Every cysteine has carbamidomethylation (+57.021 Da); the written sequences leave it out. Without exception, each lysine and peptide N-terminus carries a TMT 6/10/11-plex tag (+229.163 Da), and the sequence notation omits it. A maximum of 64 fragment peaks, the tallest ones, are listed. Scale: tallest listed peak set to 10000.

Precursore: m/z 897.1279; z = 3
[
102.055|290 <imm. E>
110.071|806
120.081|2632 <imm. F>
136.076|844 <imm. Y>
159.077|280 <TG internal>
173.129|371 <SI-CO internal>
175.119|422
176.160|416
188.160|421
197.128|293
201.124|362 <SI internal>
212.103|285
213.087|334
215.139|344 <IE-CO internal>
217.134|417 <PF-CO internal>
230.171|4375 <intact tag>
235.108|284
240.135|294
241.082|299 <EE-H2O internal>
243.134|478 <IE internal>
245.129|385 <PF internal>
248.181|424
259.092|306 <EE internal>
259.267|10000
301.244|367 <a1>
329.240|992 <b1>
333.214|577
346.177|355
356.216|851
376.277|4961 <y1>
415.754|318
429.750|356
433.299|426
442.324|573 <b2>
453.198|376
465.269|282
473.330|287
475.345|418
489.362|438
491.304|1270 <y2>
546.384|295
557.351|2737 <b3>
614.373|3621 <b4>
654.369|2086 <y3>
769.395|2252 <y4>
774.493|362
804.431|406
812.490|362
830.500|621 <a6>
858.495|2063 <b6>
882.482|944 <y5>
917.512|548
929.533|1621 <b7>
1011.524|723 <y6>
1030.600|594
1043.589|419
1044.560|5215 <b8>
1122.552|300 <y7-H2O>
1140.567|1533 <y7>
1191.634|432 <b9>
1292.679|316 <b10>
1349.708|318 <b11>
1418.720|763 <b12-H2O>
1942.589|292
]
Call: VIDGPFAN[+0.9840]FTGSIEEIDYDK, probability 99%
PTMs: deamidation on N8
Formula: C117[13C]8H187N23[15N]2O40
Precursor error: +1.6 ppm
Intensity explained: 67%
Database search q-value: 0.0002
Protein's organism: Bacillus subtilis
Precursor neutral mass: 2688.362 Da
Order not shown by the fragments: P5-F6, S12-I13

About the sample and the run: The sample originates from Bacillus subtilis PY79. Digestion was done with trypsin. The mass spectrometer used for acquisition was Orbitrap Fusion.